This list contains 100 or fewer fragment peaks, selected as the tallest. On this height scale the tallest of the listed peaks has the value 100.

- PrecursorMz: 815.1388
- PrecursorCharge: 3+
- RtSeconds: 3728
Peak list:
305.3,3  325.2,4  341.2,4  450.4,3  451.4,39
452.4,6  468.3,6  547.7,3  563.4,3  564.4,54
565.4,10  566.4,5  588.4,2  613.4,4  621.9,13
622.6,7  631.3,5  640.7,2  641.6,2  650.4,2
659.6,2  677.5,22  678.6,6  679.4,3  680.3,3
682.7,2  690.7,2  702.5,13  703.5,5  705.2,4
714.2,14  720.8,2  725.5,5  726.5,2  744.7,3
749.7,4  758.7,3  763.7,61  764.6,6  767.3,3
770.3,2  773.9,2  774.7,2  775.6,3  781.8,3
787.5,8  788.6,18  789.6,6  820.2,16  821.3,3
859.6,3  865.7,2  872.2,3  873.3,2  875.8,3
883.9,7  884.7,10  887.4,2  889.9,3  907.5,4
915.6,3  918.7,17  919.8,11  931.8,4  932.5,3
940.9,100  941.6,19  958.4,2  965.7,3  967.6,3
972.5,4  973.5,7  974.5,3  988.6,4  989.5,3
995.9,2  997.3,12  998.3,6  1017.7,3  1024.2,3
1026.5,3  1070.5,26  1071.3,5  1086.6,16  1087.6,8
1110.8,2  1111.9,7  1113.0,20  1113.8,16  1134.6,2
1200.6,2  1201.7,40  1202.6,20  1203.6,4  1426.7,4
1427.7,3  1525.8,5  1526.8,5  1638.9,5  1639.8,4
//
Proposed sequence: (itraq8)-YYAVGDIDPQVIQLLK(itraq8)
Certainty: 99%
PTMs: an iTRAQ 8-plex tag on the N-terminus and an iTRAQ 8-plex tag on K16
Molecular formula: C100[13C]14H183N25[15N]2O31
Calculated monoisotopic mass: 2442.3984 Da
Error: -1.6 ppm
Share of listed intensity explained: 66%
Observed mass: 2442.395 Da
Order not fixed by the main ion series: V4-D6, P9-Q10
Assignments: 451.4 = y1 | 452.4 = y1 isotope | 468.3 = b1 | 564.4 = y2 | 565.4 = y2 isotope | 621.9 = y8++ | 631.3 = b2 | 677.5 = y3 | 678.6 = y3 isotope | 702.5 = b3 | 703.5 = b3 isotope | 714.2 = b10++ | 763.7 = b11++ | 787.5 = y4-H2O | 788.6 = y4-NH3 | 789.6 = y4-NH3 isotope | 820.2 = b12++ | 918.7 = y5 | 919.8 = y5 isotope | 940.9 = b14++ | 973.5 = b6 | 974.5 = b6 isotope | 997.3 = b15++ | 1017.7 = y6 | 1086.6 = b7 | 1087.6 = b7 isotope | 1201.7 = b8 | 1202.6 = b8 isotope | 1426.7 = b10 | 1427.7 = b10 isotope | 1525.8 = b11 | 1526.8 = b11 isotope | 1638.9 = b12 | 1639.8 = b12 isotope

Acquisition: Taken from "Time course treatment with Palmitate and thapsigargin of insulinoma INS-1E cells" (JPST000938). Sample origin: Rattus rattus. The sample: material: INS-1E insulinoma cells; strain: INS-1E. Enzymatic digestion was performed using trypsin. MS instrument: LTQ Orbitrap Velos | fragmentation: CID. Fragment tolerance: 0.5 m/z.